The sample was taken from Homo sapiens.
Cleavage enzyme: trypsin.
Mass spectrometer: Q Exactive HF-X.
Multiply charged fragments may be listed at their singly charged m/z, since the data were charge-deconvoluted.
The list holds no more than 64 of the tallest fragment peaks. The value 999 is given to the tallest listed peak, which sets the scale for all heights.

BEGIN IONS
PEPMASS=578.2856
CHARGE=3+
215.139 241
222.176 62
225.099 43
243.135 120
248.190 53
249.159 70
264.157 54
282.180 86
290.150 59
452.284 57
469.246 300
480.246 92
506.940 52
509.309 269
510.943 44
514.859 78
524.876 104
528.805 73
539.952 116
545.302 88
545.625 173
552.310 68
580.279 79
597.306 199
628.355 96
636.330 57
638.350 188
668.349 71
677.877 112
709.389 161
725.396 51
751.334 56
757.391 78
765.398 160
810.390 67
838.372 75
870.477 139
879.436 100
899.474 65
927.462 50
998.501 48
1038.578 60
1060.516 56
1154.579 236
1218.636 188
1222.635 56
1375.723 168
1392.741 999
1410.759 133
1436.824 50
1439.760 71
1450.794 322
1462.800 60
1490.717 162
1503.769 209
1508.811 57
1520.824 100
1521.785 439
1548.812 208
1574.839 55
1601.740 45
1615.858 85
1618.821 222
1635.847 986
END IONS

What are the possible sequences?
LEGIR(+6.02)PES(+79.97)PAQGSGSR(+6.02)
Estimated confidence: very high

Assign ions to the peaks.
a2 at 215.139; b2 at 243.135; y6-H2O²⁺ at 290.150; y5 at 469.246; parent-H3PO4³⁺ at 545.625; y6-NH3 at 580.279; y6 at 597.306; y7 at 668.349; y8 at 765.398; y15²⁺ at 810.390; b8-H3PO4 at 870.477; b10-H3PO4 at 1038.578; y11-H3PO4 at 1060.516; y12-H3PO4 at 1222.635; y14-H3PO4 at 1392.741; y14 at 1490.717; y15-H3PO4 at 1521.785; y15-H2O at 1601.740

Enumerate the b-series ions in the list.
b2.

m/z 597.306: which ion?
The peak at m/z 597.306 belongs to y6, i.e. the last 6 residues (QGSGSR), charge 1+.

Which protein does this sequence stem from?
Paladin (PALD1, Q9ULE6), residues 399 to 414.

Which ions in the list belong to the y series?
y5, y6, y7, y8, y14 and y15.